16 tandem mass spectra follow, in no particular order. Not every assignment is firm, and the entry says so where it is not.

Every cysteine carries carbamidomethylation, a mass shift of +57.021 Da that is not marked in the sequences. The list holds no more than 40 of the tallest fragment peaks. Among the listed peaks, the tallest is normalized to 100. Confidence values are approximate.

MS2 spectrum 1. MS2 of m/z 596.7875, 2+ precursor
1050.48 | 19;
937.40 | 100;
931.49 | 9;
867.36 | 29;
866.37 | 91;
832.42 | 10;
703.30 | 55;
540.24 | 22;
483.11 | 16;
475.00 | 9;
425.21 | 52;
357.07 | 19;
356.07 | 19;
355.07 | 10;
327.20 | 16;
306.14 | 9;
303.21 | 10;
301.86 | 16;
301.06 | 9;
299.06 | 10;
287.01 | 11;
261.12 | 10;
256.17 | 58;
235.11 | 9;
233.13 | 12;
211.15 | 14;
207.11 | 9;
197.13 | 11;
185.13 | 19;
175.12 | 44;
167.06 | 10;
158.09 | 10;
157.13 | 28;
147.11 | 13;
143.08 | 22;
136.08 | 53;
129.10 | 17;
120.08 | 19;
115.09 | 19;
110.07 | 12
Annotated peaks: 175.12 (y1 +R), 425.21 (y3 +SY), 540.24 (y4 +D), 703.30 (y5 +Y), 866.37 (y6 +Y), 937.40 (y7 +A), 1050.48 (y8 +I), 143.08 (b2 +AA), 256.17 (b3 +I), 327.20 (b4 +A), 158.09 (y1-NH3), 115.09 (a2), 157.13 (int AI-CO), 185.13 (int AI), 207.11 (int AY-CO), 235.11 (int AY), 136.08 (imm Y)
Peptide call: AAIAYYDSYR
Posterior probability: 99%
Explained intensity: 68%; Backbone bonds with an ion: 7 of 9

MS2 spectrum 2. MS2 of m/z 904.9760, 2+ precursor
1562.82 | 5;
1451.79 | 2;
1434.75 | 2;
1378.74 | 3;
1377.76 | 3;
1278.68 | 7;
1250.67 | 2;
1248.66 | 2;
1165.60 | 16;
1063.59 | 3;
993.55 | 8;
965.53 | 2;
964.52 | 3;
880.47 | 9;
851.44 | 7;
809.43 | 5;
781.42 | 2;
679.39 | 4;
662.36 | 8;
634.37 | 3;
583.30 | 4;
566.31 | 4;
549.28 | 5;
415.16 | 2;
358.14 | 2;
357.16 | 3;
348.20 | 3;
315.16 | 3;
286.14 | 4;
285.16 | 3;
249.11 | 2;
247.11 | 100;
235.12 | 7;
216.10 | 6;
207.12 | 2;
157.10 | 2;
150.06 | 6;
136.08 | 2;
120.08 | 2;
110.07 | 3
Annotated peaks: 150.06 (y1 +M), 247.11 (y2 +P), 216.10 (b2 +TN), 315.16 (b3 +V), 549.28 (b5 +PH), 662.36 (b6 +I), 809.43 (b7 +F), 880.47 (b8 +A), 993.55 (b9 +I), 1165.60 (b11 +GD), 583.30 (b11(2+)), 1278.68 (b12 +I), 1377.76 (b13 +V), 1562.82 (b15 +GQ), 357.16 (y3-H2O), 358.14 (y3-NH3), 415.16 (y4-NH3), 634.37 (a6), 157.10 (int VG), 207.12 (int PH-CO), 235.12 (int PH), 285.16 (int VGQ), 286.14 (int IGD), 348.20 (int PHI), 566.31 (int PHIFA), 679.39 (int PHIFAI), 110.07 (imm H), 120.08 (imm F)
Peptide call: TNVPHIFAIGDIVGQPM
Posterior probability: 99%
Explained intensity: 88%; Backbone bonds with an ion: 12 of 16

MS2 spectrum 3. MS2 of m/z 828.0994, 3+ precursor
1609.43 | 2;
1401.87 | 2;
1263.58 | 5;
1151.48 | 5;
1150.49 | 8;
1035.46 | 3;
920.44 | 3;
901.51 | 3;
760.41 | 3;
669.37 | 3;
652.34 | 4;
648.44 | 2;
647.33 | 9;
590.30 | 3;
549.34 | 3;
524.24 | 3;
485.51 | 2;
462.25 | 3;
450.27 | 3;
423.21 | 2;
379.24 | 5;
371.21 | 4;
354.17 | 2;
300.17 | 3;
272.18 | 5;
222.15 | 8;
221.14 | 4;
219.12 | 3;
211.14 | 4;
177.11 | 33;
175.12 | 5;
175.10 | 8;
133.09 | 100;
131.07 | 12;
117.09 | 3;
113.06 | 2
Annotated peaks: 175.12 (y1 +R), 462.25 (y3 +TW), 590.30 (y4 +Q), 647.33 (y5 +G), 760.41 (y6 +I), 920.44 (y7 +C), 1150.49 (y9 +DD), 1263.58 (y10 +L), 300.17 (b2 +WL), 371.21 (b3 +A), 669.37 (b6 +LAN), 652.34 (b6-NH3), 272.18 (a2), 379.24 (int PPLA), 450.27 (int PPLAA), 549.34 (int PPLAAV)
Peptide call: WLALANPPLAAVLDDCIGQTWR picked at isotope +2
Posterior probability: 99%
Explained intensity: 25%; Backbone bonds with an ion: 11 of 21

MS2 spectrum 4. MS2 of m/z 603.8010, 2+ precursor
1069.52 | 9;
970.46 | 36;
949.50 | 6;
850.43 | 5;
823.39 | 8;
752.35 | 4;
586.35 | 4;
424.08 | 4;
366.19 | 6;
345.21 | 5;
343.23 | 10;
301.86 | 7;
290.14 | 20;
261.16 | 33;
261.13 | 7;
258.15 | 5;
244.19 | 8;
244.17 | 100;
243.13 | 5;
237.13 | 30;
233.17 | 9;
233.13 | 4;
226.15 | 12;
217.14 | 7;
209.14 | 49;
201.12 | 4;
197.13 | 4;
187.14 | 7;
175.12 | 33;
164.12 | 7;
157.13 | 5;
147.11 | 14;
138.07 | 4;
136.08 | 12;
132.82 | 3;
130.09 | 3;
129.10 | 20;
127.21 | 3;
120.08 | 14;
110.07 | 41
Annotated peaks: 175.12 (y1 +R), 290.14 (y2 +D), 752.35 (y6), 823.39 (y7 +A), 970.46 (y8 +F), 1069.52 (y9 +V), 237.13 (b2 +HV), 366.19 (b3-H2O), 209.14 (a2), 201.12 (int SL), 233.17 (int LF-CO), 261.16 (int LF), 110.07 (imm H), 120.08 (imm F)
Peptide call: HVFASLFN[Deamidated]DR
Posterior probability: 90%
Explained intensity: 52%; Backbone bonds with an ion: 6 of 9

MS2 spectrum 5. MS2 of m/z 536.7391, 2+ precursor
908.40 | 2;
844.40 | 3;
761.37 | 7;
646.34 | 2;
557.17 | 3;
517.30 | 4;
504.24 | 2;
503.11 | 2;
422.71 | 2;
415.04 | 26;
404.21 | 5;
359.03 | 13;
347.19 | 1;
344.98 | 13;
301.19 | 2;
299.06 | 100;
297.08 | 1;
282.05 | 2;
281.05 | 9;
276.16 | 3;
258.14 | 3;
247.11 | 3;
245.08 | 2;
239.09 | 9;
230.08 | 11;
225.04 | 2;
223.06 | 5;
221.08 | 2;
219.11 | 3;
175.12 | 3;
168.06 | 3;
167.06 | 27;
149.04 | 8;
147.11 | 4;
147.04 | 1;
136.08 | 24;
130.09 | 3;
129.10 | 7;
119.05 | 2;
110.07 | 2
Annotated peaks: 147.11 (y1 +K), 276.16 (y2 +E), 347.19 (y3 +A), 404.21 (y4 +G), 517.30 (y5 +L), 646.34 (y6 +E), 761.37 (y7 +D), 908.40 (y8 +M[Oxidation]), 129.10 (y1-H2O), 130.09 (y1-NH3), 258.14 (y2-H2O), 844.40 (y8-CH4SO), 247.11 (b2-CH4SO), 504.24 (precursor-CH4SO(2+)), 136.08 (imm Y)
Peptide call: YM[Oxidation]DELGAEK picked at isotope +1
Posterior probability: 99%
Explained intensity: 23%; Backbone bonds with an ion: 8 of 8

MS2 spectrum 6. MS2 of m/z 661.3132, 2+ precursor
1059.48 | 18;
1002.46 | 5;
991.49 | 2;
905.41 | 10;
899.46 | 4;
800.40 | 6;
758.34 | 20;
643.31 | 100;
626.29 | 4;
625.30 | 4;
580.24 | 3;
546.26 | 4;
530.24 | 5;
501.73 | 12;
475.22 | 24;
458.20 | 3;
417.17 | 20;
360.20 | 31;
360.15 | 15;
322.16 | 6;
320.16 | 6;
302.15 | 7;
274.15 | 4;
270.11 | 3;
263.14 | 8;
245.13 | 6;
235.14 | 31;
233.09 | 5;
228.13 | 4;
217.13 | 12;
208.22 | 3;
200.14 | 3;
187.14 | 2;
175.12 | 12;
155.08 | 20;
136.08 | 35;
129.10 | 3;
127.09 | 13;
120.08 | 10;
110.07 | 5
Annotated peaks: 175.12 (y1 +R), 360.20 (y3 +GQ), 475.22 (y4 +N[Deamidated]), 546.26 (y5 +A), 643.31 (y6 +P), 322.16 (y6(2+)), 758.34 (y7 +D), 905.41 (y8 +F), 1002.46 (y9 +P), 501.73 (y9(2+)), 1059.48 (y10 +G), 530.24 (y10(2+)), 263.14 (b2 +VY), 320.16 (b3 +G), 458.20 (y4-NH3), 626.29 (y6-NH3), 245.13 (b2-H2O), 302.15 (b3-H2O), 235.14 (a2), 127.09 (int GP-CO), 155.08 (int GP), 360.15 (int PFD), 417.17 (int GPFD), 120.08 (imm F), 136.08 (imm Y)
Peptide call: VYGPFDPAN[Deamidated]GQR
Posterior probability: 99%
Explained intensity: 87%; Backbone bonds with an ion: 9 of 11

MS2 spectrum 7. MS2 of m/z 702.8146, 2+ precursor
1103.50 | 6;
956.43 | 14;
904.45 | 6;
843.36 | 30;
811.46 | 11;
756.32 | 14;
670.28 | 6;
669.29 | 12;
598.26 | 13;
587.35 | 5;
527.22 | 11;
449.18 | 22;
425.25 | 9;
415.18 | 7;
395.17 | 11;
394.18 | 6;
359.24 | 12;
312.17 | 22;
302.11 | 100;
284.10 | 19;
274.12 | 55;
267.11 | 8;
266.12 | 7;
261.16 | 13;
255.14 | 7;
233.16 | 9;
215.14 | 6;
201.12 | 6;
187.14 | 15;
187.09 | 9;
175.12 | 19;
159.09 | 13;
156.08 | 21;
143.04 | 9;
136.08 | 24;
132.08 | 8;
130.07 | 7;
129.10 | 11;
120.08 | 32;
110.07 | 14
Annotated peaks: 156.08 (y1 +H), 527.22 (y4 +DQQ), 598.26 (y5 +A), 669.29 (y6 +A), 756.32 (y7 +S), 843.36 (y8 +S), 956.43 (y9 +L), 1103.50 (y10 +F), 302.11 (b2 +DW), 449.18 (b3 +F), 266.12 (y2-H2O), 267.11 (y2-NH3), 394.18 (y3-H2O), 395.17 (y3-NH3), 284.10 (b2-H2O), 274.12 (a2), 201.12 (int LS), 233.16 (int FL-CO), 261.16 (int FL), 110.07 (imm H), 120.08 (imm F), 159.09 (imm W)
Peptide call: DWFLSSAADQQH
Posterior probability: 99%
Explained intensity: 70%; Backbone bonds with an ion: 8 of 11

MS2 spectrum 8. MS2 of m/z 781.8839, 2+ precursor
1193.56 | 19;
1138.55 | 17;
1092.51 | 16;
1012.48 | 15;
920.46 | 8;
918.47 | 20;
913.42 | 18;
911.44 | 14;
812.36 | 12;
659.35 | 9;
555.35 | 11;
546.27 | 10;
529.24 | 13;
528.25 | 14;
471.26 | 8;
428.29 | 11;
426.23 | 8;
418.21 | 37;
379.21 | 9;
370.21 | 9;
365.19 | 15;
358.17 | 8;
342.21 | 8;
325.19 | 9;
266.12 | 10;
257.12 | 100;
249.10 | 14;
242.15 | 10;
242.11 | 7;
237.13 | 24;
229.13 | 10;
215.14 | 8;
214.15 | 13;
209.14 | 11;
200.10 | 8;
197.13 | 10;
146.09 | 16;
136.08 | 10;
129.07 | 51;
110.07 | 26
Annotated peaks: 418.21 (y3 +HVY), 546.27 (y4 +Q), 659.35 (y5 +I), 920.46 (y7 +NF), 1092.51 (y9 +GD), 1193.56 (y10 +T), 129.07 (b2 +GA), 257.12 (b3 +Q), 370.21 (b4 +L), 471.26 (b5 +T), 528.25 (y4-H2O), 529.24 (y4-NH3), 229.13 (a3), 342.21 (a4), 197.13 (int LT-H2O), 200.10 (int AQ), 209.14 (int HV-CO), 214.15 (int QL-CO), 215.14 (int LT), 237.13 (int HV), 242.15 (int QL), 266.12 (int QH), 365.19 (int QHV), 379.21 (int IQH), 110.07 (imm H), 136.08 (imm Y)
Peptide call: GAQLTGDNFIQHVY
Posterior probability: 99%
Explained intensity: 72%; Backbone bonds with an ion: 8 of 13

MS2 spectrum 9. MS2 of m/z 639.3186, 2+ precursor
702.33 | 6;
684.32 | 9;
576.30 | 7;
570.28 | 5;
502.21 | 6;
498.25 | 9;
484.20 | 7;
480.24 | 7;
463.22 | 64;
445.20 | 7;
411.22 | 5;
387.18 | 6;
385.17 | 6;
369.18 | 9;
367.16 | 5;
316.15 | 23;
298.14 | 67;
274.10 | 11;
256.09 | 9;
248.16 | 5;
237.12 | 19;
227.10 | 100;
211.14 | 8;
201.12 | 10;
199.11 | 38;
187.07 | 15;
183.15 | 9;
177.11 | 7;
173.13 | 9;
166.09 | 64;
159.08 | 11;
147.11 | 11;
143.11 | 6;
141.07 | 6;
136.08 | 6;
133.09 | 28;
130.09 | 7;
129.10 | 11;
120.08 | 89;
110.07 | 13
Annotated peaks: 166.09 (y1 +F), 237.12 (y2 +A), 463.22 (y4 +PE), 576.30 (y5 +I), 187.07 (b2 +GE), 274.10 (b3 +S), 387.18 (b4 +L), 502.21 (b5 +D), 702.33 (b7 +SL), 445.20 (y4-H2O), 256.09 (b3-H2O), 369.18 (b4-H2O), 484.20 (b5-H2O), 684.32 (b7-H2O), 159.08 (a2), 173.13 (int SL-CO), 183.15 (int IP-CO), 199.11 (int PE-CO), 201.12 (int SL), 211.14 (int IP), 227.10 (int PE), 298.14 (int PEA), 316.15 (int SLD), 411.22 (int IPEA), 120.08 (imm F)
Peptide call: GESLDSLIPEAF
Posterior probability: 99%
Explained intensity: 82%; Backbone bonds with an ion: 8 of 11

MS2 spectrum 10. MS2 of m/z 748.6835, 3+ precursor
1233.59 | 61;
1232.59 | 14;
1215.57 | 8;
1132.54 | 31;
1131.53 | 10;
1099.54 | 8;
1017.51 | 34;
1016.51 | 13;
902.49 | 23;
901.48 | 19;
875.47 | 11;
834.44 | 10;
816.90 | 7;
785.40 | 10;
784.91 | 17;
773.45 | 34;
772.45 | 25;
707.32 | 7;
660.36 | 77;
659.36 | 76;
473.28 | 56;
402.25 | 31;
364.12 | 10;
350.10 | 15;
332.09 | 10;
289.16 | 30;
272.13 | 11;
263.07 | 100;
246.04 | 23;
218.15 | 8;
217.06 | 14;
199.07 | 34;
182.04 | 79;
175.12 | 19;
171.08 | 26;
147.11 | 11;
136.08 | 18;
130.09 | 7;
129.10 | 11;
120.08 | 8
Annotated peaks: 147.11 (y1 +K), 218.15 (y2 +A), 816.90 (y15(2+)), 263.07 (b2 +M[Oxidation]D), 350.10 (b3 +S), 129.10 (y1-H2O), 130.09 (y1-NH3), 199.07 (b2-CH4SO), 332.09 (b3-H2O), 136.08 (imm Y)
Peptide call: M[Oxidation]DSYVDLLQSHGGSMIM[Dioxidation]LAK
Posterior probability: 20%
Also possible: M[Oxidation]DSYVDLLQSHGGSM[Dioxidation]IMLAK [15%]; something else [65%]
The doubt is over which residue is modified.

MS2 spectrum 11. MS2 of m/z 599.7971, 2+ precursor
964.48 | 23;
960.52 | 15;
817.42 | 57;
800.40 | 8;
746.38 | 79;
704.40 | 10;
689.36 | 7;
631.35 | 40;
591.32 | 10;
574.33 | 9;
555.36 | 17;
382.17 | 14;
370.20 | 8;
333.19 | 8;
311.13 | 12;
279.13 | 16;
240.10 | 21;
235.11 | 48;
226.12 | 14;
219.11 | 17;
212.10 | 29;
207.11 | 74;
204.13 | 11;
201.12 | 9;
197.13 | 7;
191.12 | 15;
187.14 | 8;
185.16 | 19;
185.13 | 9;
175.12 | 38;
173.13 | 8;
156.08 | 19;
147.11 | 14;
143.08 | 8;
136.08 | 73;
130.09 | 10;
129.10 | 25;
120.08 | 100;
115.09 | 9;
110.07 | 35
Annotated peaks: 175.12 (y1 +R), 333.19 (y3 +AS), 574.33 (y6 +GAL), 631.35 (y7 +G), 746.38 (y8 +N[Deamidated]), 817.42 (y9 +A), 964.48 (y10 +F), 235.11 (b2 +AY), 382.17 (b3 +F), 800.40 (y9-NH3), 207.11 (a2), 185.13 (int AL), 191.12 (int FA-CO), 219.11 (int FA), 311.13 (int YF), 120.08 (imm F), 136.08 (imm Y)
Peptide call: AYFAN[Deamidated]GGALASR
Posterior probability: 99%
Explained intensity: 65%; Backbone bonds with an ion: 7 of 11

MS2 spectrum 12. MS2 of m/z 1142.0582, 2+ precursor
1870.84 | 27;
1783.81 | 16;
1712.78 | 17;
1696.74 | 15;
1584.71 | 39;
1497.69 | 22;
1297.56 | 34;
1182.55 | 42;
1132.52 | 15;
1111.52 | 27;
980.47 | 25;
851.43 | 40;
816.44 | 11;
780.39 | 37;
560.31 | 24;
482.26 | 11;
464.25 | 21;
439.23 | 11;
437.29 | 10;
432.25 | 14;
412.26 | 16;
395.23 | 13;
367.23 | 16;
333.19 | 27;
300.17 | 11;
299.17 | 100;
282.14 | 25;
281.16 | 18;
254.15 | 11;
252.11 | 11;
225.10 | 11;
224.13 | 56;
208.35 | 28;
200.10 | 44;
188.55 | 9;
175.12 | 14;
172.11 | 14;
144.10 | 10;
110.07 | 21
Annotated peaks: 175.12 (y1 +R), 333.19 (y3 +GT), 432.25 (y4 +V), 560.31 (y5 +Q), 780.39 (y7 +GY), 851.43 (y8 +A), 980.47 (y9 +E), 1111.52 (y10 +M), 1182.55 (y11 +A), 1297.56 (y12 +D), 1497.69 (y14 +SL), 1584.71 (y15 +S), 1712.78 (y16 +Q), 1783.81 (y17 +A), 1870.84 (y18 +S), 200.10 (b2 +QA), 299.17 (b3 +V), 412.26 (b4 +I), 281.16 (b3-H2O), 282.14 (b3-NH3), 395.23 (b4-NH3), 482.26 (b5-NH3), 172.11 (a2), 1132.52 (precursor-H2O(2+))
Peptide call: QAVISAQSSLDAMEAGYQVGTR picked at isotope +1
Posterior probability: 99%
Explained intensity: 72%; Backbone bonds with an ion: 17 of 21

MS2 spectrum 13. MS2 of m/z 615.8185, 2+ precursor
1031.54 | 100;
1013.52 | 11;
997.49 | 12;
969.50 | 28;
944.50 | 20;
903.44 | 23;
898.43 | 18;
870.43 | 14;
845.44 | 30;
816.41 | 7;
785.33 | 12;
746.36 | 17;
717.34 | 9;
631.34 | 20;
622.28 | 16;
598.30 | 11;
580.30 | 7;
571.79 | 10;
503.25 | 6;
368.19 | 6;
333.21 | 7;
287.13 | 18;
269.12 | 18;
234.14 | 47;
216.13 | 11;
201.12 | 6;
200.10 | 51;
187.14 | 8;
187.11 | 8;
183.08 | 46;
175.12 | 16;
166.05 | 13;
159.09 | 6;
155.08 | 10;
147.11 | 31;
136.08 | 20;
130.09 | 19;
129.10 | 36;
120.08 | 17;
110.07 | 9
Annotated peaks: 147.11 (y1 +K), 234.14 (y2 +S), 333.21 (y3 +V), 746.36 (y6 +D[Cation:Na]YL), 845.44 (y7 +V), 944.50 (y8 +V), 1031.54 (y9 +S), 580.30 (y10(2+) +Q), 200.10 (b2 +AQ), 287.13 (b3 +S), 622.28 (b6 +VVD[Cation:Na]), 898.43 (b8 +YL), 997.49 (b9 +V), 129.10 (y1-H2O), 130.09 (y1-NH3), 216.13 (y2-H2O), 1013.52 (y9-H2O), 571.79 (y10-NH3(2+)), 183.08 (b2-NH3), 269.12 (b3-H2O), 368.19 (b4-H2O), 870.43 (a8), 969.50 (a9), 187.11 (int SV), 136.08 (imm Y)
Peptide call: AQSVVDYLVSK + a sodium ion in place of a proton (+21.982 Da) (site open)
Posterior probability: 90%

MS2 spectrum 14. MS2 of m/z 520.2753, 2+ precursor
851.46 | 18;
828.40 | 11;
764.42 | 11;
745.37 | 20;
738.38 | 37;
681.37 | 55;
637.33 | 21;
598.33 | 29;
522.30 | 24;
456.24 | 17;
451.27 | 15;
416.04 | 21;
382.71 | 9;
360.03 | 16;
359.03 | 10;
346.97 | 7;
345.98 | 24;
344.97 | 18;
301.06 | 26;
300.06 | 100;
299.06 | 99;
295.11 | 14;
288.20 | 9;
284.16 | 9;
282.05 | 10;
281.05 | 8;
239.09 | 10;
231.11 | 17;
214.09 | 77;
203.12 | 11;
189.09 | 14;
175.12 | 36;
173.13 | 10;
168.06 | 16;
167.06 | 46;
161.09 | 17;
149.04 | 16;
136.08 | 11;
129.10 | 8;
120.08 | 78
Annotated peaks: 175.12 (y1 +R), 522.30 (y4 +YIA), 637.33 (y5 +D), 738.38 (y6 +T), 851.46 (y7 +L), 189.09 (b2 +TS), 284.16 (b3-H2O), 161.09 (a2), 136.08 (imm Y)
Peptide call: TSLTDYIAR
Posterior probability: 99%
Explained intensity: 19%; Backbone bonds with an ion: 5 of 8

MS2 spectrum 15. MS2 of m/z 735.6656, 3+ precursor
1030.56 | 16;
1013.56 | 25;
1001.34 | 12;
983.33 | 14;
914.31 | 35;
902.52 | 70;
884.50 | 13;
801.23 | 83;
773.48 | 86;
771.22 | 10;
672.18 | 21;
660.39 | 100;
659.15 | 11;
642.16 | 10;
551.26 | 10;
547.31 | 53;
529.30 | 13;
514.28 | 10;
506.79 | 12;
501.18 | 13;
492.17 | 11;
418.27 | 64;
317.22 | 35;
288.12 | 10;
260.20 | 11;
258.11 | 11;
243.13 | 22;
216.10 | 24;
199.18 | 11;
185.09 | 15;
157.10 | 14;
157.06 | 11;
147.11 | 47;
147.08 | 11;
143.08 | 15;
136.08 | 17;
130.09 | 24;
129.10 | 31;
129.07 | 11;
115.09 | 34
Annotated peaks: 147.11 (y1 +K), 260.20 (y2 +I), 317.22 (y3 +G), 418.27 (y4 +T), 547.31 (y5 +E), 660.39 (y6 +L), 773.48 (y7 +L), 902.52 (y8 +E), 143.08 (b2 +AA), 672.18 (b6), 801.23 (b7 +E), 914.31 (b8 +L), 1001.34 (b9 +S), 129.10 (y1-H2O), 130.09 (y1-NH3), 529.30 (y5-H2O), 884.50 (y8-H2O), 1013.56 (y9-NH3), 506.79 (y9-H2O(2+)), 983.33 (b9-H2O), 115.09 (a2), 157.10 (int PS-CO), 185.09 (int PS), 216.10 (int SQ), 243.13 (int EL), 258.11 (int QE), 288.12 (int ETG), 659.15 (int PSYE[Cation:Fe]E), 136.08 (imm Y)
Peptide call: AAPSYEELSSSQELLETGIK plus an iron(III) ion in place of three protons (+52.911 Da), site not determined
Posterior probability: 90%

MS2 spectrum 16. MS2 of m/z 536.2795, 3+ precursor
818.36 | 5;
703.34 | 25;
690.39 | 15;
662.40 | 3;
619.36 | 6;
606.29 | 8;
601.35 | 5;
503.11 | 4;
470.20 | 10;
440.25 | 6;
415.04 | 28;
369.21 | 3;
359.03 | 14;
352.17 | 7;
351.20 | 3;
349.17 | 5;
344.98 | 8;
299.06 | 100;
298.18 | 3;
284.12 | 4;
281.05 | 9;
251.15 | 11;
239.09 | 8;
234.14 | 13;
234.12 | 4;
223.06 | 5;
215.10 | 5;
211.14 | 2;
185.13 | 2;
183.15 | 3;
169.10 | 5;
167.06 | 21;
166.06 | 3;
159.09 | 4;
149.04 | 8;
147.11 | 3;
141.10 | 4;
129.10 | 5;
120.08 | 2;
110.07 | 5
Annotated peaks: 147.11 (y1 +K), 234.14 (y2 +S), 349.17 (y3 +D), 606.29 (y5 +AW), 703.34 (y6 +P), 352.17 (y6(2+)), 818.36 (y7 +D), 251.15 (b2 +IH), 619.36 (b6), 690.39 (b7 +A), 129.10 (y1-H2O), 601.35 (b6-H2O), 662.40 (a7), 284.12 (int DPA), 298.18 (int PLS), 369.21 (int PLSA), 440.25 (int PLSAA), 470.20 (int DPAW), 110.07 (imm H), 159.09 (imm W)
Peptide call: IHPLSAAVDPAWDSK
Posterior probability: 99%
Explained intensity: 38%; Backbone bonds with an ion: 9 of 14

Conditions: Cleaved with trypsin. How were the spectra acquired? On Q Exactive, using HCD.